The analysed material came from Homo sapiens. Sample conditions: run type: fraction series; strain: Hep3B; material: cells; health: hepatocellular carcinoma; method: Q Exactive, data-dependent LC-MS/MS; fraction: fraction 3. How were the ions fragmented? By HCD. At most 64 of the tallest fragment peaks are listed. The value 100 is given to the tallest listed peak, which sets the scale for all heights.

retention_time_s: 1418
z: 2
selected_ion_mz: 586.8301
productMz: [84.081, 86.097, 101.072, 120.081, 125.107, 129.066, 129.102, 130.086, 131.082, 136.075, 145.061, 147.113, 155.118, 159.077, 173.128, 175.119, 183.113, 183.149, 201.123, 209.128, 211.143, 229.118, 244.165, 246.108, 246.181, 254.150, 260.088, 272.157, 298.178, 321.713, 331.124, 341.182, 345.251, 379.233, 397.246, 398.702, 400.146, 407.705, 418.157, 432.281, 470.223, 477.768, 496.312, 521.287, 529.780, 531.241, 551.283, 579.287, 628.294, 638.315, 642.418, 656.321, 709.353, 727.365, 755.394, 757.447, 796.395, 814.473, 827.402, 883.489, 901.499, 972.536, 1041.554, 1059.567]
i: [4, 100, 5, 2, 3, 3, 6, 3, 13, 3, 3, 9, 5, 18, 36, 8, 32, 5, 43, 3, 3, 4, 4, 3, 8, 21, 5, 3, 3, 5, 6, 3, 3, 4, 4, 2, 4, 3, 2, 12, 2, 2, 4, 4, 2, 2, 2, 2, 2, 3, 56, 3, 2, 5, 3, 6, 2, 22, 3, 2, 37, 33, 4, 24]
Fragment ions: 147.113 -> y1 +K; 246.181 -> y2 +V; 345.251 -> y3 +V; 432.281 -> y4 +S; 642.418 -> y6 +PI; 321.713 -> y6 2+; 757.447 -> y7 +D; 814.473 -> y8 +G; 901.499 -> y9 +S; 972.536 -> y10 +A; 1059.567 -> y11 +S; 201.123 -> b2 +LS; 272.157 -> b3 +A; 531.241 -> b6 +SGD; 628.294 -> b7 +P; 129.102 -> y1-H2O; 130.086 -> y1-NH3; 883.489 -> y9-H2O; 477.768 -> y10-H2O 2+; 1041.554 -> y11-H2O; 521.287 -> y11-H2O 2+; 183.113 -> b2-H2O; 254.150 -> b3-H2O; 341.182 -> b4-H2O; 173.128 -> a2; 244.165 -> a3; 131.082 -> SA-CO internal; 145.061 -> SG internal; 159.077 -> SA internal; 183.149 -> PI-CO internal; 211.143 -> PI internal; 246.108 -> SAS internal; 260.088 -> SGD internal; 298.178 -> PIS internal; 331.124 -> ASGD internal; 397.246 -> PISV internal; 496.312 -> PISVV internal; 84.081 -> imm(K-NH3); 86.097 -> imm(L/I)
Suggested sequence: LSASGDPISVVK
P(correct): 0.99
Lower-ranked matches: none in contention
Formula: C51H89N13O18
Calculated monoisotopic mass: 1171.6449 Da
Precursor mass error: +0.7 ppm
Explained intensity: 87%
Bonds covered: 11 of 11
Source protein: Microsomal triglyceride transfer protein large subunit (MTTP, P55157)
Species: Homo sapiens
Precursor neutral mass: 1171.646 Da
Order not shown by the fragments: none